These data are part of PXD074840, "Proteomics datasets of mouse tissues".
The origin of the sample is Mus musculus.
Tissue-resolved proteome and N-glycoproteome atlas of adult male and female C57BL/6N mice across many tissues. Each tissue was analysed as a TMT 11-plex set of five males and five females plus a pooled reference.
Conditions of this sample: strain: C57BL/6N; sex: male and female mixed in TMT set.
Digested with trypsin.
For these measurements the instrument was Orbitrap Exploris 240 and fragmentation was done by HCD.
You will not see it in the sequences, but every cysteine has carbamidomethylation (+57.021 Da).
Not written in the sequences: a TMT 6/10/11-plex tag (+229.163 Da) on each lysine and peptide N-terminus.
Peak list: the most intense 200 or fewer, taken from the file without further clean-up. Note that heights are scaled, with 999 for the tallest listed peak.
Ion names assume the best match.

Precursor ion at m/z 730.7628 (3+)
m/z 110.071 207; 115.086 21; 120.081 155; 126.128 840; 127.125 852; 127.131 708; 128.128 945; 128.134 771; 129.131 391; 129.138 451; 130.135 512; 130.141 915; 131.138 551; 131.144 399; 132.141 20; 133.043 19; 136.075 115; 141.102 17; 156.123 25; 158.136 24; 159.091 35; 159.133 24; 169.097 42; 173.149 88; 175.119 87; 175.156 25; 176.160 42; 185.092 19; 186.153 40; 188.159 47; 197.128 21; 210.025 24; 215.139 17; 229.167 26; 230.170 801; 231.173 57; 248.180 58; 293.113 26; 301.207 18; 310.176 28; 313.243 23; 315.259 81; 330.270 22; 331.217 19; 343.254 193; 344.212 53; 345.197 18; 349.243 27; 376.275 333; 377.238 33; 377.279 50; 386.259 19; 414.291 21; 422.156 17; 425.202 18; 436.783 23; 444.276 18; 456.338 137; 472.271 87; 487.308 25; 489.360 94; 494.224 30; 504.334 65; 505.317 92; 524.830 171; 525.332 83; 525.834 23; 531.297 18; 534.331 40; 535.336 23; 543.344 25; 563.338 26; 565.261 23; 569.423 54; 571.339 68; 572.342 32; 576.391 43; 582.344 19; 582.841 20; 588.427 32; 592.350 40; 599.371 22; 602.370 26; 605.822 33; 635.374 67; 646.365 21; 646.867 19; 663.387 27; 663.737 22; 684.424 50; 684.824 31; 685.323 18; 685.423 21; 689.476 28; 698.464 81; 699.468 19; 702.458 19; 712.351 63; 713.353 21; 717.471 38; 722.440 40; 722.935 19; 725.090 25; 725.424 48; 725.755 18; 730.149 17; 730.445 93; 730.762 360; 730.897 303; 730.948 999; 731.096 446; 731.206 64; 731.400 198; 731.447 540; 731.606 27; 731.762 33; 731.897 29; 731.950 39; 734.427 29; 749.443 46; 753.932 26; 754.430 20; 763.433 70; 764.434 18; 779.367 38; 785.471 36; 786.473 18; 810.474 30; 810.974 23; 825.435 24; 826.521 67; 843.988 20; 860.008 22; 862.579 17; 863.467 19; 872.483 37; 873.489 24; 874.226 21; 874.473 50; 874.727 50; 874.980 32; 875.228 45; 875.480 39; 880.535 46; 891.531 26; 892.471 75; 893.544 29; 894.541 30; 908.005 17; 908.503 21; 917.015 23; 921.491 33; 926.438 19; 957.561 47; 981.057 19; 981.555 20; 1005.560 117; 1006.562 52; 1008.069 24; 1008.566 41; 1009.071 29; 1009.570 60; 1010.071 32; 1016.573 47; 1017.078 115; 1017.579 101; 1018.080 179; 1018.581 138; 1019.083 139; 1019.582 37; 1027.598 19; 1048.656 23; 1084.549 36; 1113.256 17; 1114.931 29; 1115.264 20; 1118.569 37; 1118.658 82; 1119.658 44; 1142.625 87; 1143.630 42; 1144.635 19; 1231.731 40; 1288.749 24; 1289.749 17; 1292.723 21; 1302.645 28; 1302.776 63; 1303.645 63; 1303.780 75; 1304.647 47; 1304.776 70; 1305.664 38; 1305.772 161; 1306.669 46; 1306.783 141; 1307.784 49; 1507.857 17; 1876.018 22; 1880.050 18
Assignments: reporter ion 126.13, reporter ion 127.13, reporter ion 127.13, reporter ion 128.13, reporter ion 128.13, reporter ion 129.13, reporter ion 129.14, reporter ion 130.14, reporter ion 130.14, reporter ion 131.14, reporter ion 131.14, reporter ion 13C 132.14, immonium W 159.09, whole tag 230.17, whole tag 13C 231.17, b1 344.21, y1 376.28, y1 13C 377.28, a2 444.28, b2 472.27, y2-H2O 487.31, y2 505.32, y4^2 524.83, y4^2 13C 525.33, y4^2 13C2 525.83, a3 543.34, b3 571.34, b3 13C 572.34, y5^2 582.34, y5^2 13C 582.84, b4 684.42, b4 13C 685.42, p-NH3^3 725.09, p-NH3^3 13C 725.42, p-NH3^3 13C2 725.76, p^3 730.76, p^3 13C 731.10, y8^2 753.93, y8^2 13C 754.43, b5 785.47, b5 13C 786.47, y9^2 810.47, y9^2 13C 810.97, y10^2 860.01, y3 862.58, b11^2 908.01, b11^2 13C 908.50, b7 1027.60, y4 1048.66, b8 1142.63, b8 13C 1143.63, b8 13C2 1144.64, y6 1292.72
Hits: {"NQVLTLEDWKEK": "firm, 99%"}
PTMs: only the fixed ones | Chemical formula: C91[13C]12H167N20[15N]3O28 | Calculated monoisotopic mass: 2189.2665 Da | Backbone bonds with an ion: 11 of 11 | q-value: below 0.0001 | Protein: Thiopurine S-methyltransferase (Tpmt, O55060) | Residues: 16-27 | Taxon: Mus musculus | Order not shown by the fragments: none